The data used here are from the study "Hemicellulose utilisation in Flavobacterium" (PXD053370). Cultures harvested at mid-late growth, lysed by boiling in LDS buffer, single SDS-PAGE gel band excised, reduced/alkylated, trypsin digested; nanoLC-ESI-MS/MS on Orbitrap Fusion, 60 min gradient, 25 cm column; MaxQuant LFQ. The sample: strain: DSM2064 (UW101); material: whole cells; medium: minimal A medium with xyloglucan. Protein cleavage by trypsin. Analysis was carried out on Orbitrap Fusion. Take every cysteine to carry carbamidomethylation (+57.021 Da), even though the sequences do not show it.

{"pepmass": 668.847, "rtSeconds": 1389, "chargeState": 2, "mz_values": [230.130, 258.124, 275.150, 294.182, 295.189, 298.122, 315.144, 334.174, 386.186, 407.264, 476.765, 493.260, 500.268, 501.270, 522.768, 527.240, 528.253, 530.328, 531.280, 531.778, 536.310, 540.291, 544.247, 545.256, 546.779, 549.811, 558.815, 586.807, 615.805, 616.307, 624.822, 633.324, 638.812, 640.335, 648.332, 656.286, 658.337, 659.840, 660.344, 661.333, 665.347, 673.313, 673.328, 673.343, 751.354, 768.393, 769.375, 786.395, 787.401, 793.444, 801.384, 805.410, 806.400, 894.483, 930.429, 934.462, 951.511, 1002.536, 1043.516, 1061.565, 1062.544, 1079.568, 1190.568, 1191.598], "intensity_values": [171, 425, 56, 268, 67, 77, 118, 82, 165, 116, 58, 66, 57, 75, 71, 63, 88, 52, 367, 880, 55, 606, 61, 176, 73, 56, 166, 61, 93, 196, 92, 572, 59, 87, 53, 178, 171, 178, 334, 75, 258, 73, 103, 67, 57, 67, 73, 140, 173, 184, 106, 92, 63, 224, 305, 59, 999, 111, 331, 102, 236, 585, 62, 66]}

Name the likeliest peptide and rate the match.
{"AWQGTKEEIFK": "99%"}

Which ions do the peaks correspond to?
a2 230.130, b2 258.124, y2 294.182, internal-WQ 315.144, b3 386.186, y3 407.264, internal-KEEI 500.268, y9-H2O 2+ 531.280, y9-NH3 2+ 531.778, y4 536.310, y9 2+ 540.291, b5 544.247, y10-NH3 2+ 624.822, y10 2+ 633.324, y5-NH3 648.332, parent-H2O 2+ 659.840, parent-NH3 2+ 660.344, y5 665.347, y6 793.444, b7 801.384, y7 894.483, b8 930.429, y8 951.511, b9 1043.516, y9-H2O 1061.565, y9-NH3 1062.544, y9 1079.568, b10 1190.568

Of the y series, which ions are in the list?
y2, y3, y4, y5, y6, y7, y8, y9 and y10.

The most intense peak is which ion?
The annotation at m/z 951.511 is y8, which stands for the last 8 residues (GTKEEIFK), charge 1+.